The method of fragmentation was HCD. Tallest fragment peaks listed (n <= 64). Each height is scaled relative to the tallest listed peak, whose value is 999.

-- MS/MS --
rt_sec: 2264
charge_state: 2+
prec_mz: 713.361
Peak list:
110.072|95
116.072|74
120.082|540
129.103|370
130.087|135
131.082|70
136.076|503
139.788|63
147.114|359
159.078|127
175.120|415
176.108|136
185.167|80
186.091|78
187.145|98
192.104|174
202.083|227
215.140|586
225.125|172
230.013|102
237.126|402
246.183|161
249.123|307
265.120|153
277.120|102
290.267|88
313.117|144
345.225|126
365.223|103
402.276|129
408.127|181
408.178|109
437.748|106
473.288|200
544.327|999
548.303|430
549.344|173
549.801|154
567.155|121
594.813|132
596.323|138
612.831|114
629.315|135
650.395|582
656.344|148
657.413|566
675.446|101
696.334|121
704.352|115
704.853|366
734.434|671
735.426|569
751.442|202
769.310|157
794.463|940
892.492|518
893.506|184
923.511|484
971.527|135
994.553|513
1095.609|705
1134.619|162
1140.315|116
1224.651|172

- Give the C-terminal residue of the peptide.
  Arginine (R)

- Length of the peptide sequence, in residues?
  13 residues long.

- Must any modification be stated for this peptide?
  Negative.

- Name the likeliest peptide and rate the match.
  #1 NSETAEHIAQGLR: 99%

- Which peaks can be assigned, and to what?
  175.120	y1
345.225	y3
473.288	y4
544.327	y5
657.413	y6
794.463	y7
923.511	y8
994.553	y9
1095.609	y10
548.303	y10²⁺
1224.651	y11
612.831	y11²⁺
656.344	y12²⁺
202.083	b2
769.310	b7
313.117	b3-H2O
704.352	p-H2O²⁺
704.853	p-NH3²⁺
110.072	imm H

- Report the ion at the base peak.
  m/z 544.327 is due to y5, that is, the last 5 residues (AQGLR), charge 1+.

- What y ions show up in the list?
  y1, y3, y4, y5, y6, y7, y8, y9, y10, y11 and y12.

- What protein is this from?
  Tyrosine-protein kinase BTK (BTK, Q06187), residues 603 to 615.